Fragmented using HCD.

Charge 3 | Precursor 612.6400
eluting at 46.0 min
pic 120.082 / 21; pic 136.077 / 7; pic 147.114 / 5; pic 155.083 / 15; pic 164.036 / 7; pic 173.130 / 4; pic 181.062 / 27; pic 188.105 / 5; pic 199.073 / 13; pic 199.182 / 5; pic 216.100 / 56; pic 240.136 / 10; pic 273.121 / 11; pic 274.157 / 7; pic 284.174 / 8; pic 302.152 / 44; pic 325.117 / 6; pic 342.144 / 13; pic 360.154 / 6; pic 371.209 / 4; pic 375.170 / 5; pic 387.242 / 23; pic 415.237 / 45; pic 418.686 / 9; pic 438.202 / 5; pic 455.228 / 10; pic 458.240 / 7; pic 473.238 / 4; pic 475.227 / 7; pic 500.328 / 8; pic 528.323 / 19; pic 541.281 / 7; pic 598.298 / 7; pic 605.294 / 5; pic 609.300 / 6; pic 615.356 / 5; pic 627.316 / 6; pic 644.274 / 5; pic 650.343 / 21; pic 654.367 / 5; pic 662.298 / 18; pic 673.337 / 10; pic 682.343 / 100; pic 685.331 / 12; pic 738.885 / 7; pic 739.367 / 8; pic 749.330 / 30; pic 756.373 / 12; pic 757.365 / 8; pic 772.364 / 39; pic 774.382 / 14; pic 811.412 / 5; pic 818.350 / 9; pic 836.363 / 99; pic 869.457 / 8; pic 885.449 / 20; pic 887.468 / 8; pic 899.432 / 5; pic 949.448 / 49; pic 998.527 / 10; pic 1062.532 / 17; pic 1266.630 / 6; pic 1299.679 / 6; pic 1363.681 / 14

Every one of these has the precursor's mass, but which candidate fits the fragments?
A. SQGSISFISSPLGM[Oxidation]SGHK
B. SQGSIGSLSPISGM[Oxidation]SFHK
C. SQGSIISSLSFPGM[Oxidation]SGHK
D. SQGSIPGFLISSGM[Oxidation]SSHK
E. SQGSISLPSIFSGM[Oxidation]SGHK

(D)
Totals of matched b and y ions: 9 for A, 9 for B, 9 for C, 23 for D and 9 for E.

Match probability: 99%
Annotation:
120.082  Imm-F
147.114  y1
155.083  int PG
188.105  a2
199.073  b2-NH3
216.100  b2
273.121  b3
284.174  y2
302.152  int PGF
342.144  b4-H2O
360.154  b4
371.209  y3
375.170  y7^2
415.237  int IPGF
418.686  y8^2
455.228  b5-H2O
458.240  y4
473.238  b5
475.227  y9^2
528.323  int PGFLI
598.298  y6-CH4SO
609.300  b7-H2O
615.356  int PGFLIS
627.316  b7
650.343  y13-CH4SO^2
662.298  y6
673.337  y13-H2O^2
682.343  y13^2
685.331  y7-CH4SO
738.885  y14^2
749.330  y7
756.373  b8-H2O
772.364  y8-CH4SO
774.382  b8
818.350  y8-H2O
836.363  y8
869.457  b9-H2O
885.449  y9-CH4SO
887.468  b9
949.448  y9
1062.532  y10
1266.630  y12
1299.679  y13-CH4SO
1363.681  y13